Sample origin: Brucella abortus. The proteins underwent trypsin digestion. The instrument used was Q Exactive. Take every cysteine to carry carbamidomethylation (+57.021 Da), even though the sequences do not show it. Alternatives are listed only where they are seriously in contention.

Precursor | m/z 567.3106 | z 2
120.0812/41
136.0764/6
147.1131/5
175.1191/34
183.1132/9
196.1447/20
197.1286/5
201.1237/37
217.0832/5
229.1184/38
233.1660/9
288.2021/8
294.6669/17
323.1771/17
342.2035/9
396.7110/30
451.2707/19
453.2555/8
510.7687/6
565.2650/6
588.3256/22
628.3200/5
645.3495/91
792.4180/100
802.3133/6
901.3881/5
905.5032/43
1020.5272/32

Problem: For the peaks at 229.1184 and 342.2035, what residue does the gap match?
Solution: The residue mass of leucine or isoleucine (L/I) is 113.0841, which matches the gap of 113.0851.

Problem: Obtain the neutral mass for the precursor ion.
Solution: It comes to 1132.607 Da, via (m/z − 1.00728) × 2.

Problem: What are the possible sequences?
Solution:
  LDLFGHYLR (confidence 99%)

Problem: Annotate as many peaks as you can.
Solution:
ion	m/z
y1	175.1191
y2	288.2021
y3	451.2707
y4	588.3256
y4++	294.6669
y5	645.3495
y5++	323.1771
y6	792.4180
y6++	396.7110
y7	905.5032
y7++	453.2555
y8	1020.5272
y8++	510.7687
b2	229.1184
b3	342.2035
y5-NH3	628.3200
a2	201.1237
immonium F	120.0812
immonium Y	136.0764

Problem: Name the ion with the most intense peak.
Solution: Assignment for m/z 792.4180: y6, i.e. the last 6 residues (FGHYLR), charge 1+.

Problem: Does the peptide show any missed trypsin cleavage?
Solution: No site was missed.